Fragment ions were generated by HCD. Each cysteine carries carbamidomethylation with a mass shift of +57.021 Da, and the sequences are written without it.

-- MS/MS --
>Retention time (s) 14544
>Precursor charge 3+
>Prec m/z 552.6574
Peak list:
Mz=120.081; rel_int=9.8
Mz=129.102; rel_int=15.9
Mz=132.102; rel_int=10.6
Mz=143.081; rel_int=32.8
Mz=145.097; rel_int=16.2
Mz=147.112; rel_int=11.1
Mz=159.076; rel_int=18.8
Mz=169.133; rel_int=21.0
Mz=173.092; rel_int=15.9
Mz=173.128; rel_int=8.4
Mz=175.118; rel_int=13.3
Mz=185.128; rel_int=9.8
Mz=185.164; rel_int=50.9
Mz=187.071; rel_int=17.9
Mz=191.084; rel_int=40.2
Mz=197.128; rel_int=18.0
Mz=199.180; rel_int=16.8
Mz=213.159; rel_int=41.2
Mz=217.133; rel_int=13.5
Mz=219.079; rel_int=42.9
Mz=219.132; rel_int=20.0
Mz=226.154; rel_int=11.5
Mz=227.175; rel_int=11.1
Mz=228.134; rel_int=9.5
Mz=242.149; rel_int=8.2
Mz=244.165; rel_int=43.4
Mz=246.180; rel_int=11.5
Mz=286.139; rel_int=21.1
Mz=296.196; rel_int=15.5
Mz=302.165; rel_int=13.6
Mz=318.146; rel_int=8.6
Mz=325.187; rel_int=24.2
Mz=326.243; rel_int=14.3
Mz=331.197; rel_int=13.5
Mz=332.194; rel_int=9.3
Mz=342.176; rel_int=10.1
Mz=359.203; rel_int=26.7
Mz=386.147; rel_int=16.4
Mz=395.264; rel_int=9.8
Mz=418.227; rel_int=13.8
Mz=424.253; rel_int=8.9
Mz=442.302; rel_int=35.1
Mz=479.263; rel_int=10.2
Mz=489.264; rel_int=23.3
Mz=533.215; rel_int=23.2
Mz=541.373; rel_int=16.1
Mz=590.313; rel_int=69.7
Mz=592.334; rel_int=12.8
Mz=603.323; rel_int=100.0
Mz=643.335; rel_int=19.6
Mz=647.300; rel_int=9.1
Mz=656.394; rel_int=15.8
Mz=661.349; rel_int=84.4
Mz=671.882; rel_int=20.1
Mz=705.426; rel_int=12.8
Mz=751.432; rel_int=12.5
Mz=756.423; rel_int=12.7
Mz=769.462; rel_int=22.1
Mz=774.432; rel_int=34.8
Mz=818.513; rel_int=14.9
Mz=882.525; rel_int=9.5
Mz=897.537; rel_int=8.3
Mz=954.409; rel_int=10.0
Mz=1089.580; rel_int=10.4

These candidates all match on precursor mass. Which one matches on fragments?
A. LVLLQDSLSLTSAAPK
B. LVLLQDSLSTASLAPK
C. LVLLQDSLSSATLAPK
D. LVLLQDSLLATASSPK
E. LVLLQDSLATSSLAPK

Candidate D. How many b and y ions match? 7 for A, 7 for B, 7 for C, 12 for D and 7 for E.

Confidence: almost certain, 99%
Peak labels: 129.102 y1-H2O, 147.112 y1, 185.164 a2, 213.159 b2, 226.154 y2-H2O, 244.165 y2, 326.243 b3, 331.197 y3, 418.227 y4, 479.263 y10-NH3^2+, 489.264 y5, 590.313 y6, 643.335 y7-H2O, 661.349 y7, 751.432 b7-H2O, 756.423 y8-H2O, 774.432 y8, 882.525 b8, 1089.580 y11